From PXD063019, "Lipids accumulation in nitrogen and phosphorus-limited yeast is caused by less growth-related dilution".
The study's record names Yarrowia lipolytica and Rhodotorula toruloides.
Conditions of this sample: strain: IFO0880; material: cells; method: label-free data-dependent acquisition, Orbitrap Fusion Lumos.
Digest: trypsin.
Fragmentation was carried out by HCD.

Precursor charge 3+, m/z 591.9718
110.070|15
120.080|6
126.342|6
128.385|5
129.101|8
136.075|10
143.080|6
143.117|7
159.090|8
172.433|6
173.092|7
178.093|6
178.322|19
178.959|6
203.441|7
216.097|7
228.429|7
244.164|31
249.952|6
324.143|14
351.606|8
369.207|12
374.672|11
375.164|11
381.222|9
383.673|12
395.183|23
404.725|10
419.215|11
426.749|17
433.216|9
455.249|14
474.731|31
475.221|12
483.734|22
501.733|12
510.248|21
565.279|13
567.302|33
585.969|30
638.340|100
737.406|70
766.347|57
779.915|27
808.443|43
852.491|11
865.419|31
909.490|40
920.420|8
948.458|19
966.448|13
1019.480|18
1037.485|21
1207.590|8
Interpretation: NTDGHVAAVTAVAWHPK, very strong, 99%
Modifications: none | Calculated mass: 1772.8958 Da | Explained intensity: 82% | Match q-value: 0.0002 | Order not fixed by the main ion series: N1-T2, D3-A8, P16-K17
Ion assignments: 244.164 [y2], 381.222 [y3], 567.302 [y4], 638.340 [y5], 737.406 [y6], 369.207 [y6^2+], 808.443 [y7], 404.725 [y7^2+], 909.490 [y8], 455.249 [y8^2+], 779.915 [y15^2+], 216.097 [b2], 766.347 [b8], 383.673 [b8^2+], 865.419 [b9], 433.216 [b9^2+], 966.448 [b10], 483.734 [b10^2+], 1037.485 [b11], 1207.590 [b13], 129.101 [y1-H2O], 374.672 [b8-H2O^2+], 375.164 [b8-NH3^2+], 948.458 [b10-H2O], 474.731 [b10-H2O^2+], 475.221 [b10-NH3^2+], 1019.480 [b11-H2O], 510.248 [b11-H2O^2+], 585.969 [prec-H2O^3+], 143.080 [internal-AA], 173.092 [internal-TA], 324.143 [internal-WH], 395.183 [internal-AWH], 110.070 [imm(H)], 159.090 [imm(W)]